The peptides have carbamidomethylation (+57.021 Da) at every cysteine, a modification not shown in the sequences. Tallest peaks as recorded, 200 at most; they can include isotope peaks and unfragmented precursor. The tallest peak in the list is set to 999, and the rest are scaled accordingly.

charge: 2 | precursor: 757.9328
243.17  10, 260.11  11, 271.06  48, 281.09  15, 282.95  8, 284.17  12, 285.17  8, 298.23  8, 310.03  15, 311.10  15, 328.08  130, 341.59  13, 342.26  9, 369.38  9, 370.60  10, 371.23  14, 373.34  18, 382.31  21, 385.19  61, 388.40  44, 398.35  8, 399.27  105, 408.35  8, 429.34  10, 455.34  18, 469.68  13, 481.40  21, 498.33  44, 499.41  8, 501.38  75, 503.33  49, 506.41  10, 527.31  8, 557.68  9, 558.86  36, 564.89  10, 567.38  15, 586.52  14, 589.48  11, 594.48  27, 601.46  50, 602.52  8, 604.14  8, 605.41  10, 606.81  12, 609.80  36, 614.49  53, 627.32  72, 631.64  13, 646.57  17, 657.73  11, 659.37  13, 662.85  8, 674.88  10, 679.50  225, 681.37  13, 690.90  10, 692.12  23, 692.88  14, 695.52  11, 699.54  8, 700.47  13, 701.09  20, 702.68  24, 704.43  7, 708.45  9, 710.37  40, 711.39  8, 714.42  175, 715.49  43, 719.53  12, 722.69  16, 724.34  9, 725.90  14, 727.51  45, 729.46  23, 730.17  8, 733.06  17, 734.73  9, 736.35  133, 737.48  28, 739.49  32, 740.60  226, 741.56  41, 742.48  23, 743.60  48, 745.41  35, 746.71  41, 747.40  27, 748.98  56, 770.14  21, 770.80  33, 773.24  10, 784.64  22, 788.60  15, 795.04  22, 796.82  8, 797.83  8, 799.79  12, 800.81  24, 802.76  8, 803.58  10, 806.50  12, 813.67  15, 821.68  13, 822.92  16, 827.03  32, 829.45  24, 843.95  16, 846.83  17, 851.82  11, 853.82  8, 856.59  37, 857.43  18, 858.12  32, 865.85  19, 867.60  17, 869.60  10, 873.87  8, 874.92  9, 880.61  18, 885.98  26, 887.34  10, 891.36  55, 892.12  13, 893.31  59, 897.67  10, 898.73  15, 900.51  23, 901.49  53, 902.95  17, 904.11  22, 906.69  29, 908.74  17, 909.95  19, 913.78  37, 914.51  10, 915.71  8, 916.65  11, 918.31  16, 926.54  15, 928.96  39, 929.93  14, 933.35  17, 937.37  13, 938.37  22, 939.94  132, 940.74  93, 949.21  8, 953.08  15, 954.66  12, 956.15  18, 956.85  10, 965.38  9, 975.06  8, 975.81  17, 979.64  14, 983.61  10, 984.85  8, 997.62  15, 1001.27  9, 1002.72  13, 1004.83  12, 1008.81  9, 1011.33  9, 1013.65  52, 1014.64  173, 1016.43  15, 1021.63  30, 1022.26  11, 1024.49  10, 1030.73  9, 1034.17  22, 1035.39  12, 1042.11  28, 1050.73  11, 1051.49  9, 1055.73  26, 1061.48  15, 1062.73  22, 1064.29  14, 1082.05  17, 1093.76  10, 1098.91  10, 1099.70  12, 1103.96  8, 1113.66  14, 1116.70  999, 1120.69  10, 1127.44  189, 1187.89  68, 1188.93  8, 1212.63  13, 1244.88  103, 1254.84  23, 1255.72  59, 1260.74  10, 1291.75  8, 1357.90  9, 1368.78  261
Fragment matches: 388.40 y_3, 501.38 y_4, 614.49 y_5, 727.51 y_6, 856.59 y_7, 1116.70 y_9, 558.86 y_9^2, 1187.89 y_10, 594.48 y_10^2, 1244.88 y_11, 679.50 y_12^2, 328.08 b_3, 399.27 b_4, 901.49 b_8, 1014.64 b_9, 1255.72 b_11, 1368.78 b_12, 382.31 b_4-NH3, 748.98 parent-H2O^2, 857.43 y_7 13C, 1188.93 y_10 13C
Leading candidate: [Carbamyl]-NLGAPYELLLQIK
Estimated probability: 0.90
Modified residues: carbamylation on the N-terminus
Monoisotopic mass: 1513.8504 Da
Mass error: +0.4 ppm
Matched intensity: 39%
Backbone bonds with an ion: 11 of 12
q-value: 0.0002
Protein's organism: Bacillus subtilis
Order not fixed by the main ion series: P5-Y6

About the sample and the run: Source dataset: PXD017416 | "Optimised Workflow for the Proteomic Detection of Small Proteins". The sample is from Bacillus subtilis subsp. subtilis str. 168. Recorded for this sample: strain: 168 trp+; material: cells; extract: Lys-C digest; method: LTQ Orbitrap Elite, CID. Fragmentation mode: CID. Low-resolution MS/MS; allow 0.5 m/z on fragment masses.